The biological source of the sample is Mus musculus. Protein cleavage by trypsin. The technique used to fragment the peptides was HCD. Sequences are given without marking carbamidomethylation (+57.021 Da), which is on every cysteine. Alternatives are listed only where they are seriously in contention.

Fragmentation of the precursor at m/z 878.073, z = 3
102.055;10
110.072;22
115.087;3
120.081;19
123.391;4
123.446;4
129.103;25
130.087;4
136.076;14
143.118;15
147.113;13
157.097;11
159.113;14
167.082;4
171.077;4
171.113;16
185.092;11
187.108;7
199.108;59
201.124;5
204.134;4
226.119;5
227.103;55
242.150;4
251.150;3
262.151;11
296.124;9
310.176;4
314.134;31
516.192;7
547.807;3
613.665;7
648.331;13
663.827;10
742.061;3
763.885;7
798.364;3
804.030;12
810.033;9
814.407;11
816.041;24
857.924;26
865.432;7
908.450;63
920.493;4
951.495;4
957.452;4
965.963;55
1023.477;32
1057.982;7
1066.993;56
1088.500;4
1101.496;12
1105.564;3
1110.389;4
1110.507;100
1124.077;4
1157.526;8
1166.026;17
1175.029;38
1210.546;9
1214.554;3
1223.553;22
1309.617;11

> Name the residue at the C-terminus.
The residue is serine (S).

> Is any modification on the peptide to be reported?
No modification to report.

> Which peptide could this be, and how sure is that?
VSPESSDDTSTTVVYRMESLGERS (confident, 99%)

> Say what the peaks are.
102.055 -> imm. E, 136.076 -> imm. Y, 143.118 -> internal-LG-CO, 157.097 -> internal-SP-CO, 159.113 -> a2, 167.082 -> internal-SP-H2O, 171.113 -> internal-LG, 185.092 -> internal-SP, 187.108 -> b2, 199.108 -> internal-PE-CO, 201.124 -> internal-TV, 227.103 -> internal-PE, 262.151 -> y2, 296.124 -> internal-SPE-H2O, 314.134 -> internal-SPE, 516.192 -> internal-PESSD, 648.331 -> y6, 663.827 -> y11++, 763.885 -> y13++, 814.407 -> y14++, 816.041 -> y22+++, 857.924 -> y15++, 908.450 -> y16++, 957.452 -> y17-NH3++, 965.963 -> y17++, 1023.477 -> y18++, 1057.982 -> y19-H2O++, 1066.993 -> y19++, 1101.496 -> y20-H2O++, 1110.507 -> y20++, 1166.026 -> y21-H2O++, 1175.029 -> y21++, 1210.546 -> y10-NH3, 1214.554 -> y22-H2O++, 1223.553 -> y22++, 1309.617 -> y11-NH3